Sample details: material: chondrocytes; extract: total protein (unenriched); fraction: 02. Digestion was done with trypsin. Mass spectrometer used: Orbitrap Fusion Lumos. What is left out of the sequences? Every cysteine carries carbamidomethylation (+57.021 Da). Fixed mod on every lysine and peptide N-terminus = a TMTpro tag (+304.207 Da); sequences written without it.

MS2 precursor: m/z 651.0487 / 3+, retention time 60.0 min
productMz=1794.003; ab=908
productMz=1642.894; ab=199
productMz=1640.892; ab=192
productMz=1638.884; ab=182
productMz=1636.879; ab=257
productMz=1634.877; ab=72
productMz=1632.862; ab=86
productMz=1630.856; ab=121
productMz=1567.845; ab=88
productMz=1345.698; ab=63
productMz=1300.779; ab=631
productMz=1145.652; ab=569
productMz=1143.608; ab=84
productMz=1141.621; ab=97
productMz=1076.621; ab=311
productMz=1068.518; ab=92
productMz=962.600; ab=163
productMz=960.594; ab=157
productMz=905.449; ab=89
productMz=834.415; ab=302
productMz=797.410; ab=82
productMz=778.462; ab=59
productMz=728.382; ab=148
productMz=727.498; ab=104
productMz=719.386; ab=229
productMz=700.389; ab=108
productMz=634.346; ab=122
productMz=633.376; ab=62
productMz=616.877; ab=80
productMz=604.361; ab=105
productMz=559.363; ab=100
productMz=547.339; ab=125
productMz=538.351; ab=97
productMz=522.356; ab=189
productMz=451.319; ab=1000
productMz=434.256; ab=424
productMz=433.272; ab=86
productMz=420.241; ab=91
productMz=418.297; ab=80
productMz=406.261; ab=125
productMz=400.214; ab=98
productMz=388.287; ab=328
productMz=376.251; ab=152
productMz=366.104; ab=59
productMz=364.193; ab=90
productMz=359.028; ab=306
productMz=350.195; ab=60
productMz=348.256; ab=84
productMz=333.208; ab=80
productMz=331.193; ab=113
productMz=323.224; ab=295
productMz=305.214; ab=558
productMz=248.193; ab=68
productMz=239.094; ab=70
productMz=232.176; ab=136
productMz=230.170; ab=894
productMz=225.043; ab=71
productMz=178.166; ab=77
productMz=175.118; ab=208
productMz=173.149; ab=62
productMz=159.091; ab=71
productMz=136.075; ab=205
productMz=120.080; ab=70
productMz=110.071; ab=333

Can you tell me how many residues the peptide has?
Length: 9 residues.

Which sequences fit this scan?
ELGN[Deamidated]DAYKK (firm)

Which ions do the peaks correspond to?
{"451.319": "y1", "305.214": "intact tag", "434.256": "b1", "834.415": "b5", "719.386": "b4", "136.075": "imm Y", "406.261": "a1", "547.339": "b2", "604.361": "b3", "559.363": "y4²⁺", "1068.518": "b7", "905.449": "b6", "616.877": "y5²⁺"}

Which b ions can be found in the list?
b1, b2, b3, b4, b5, b6 and b7.

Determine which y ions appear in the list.
y1, y4 and y5.

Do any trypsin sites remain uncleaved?
Missed after K8; count 1.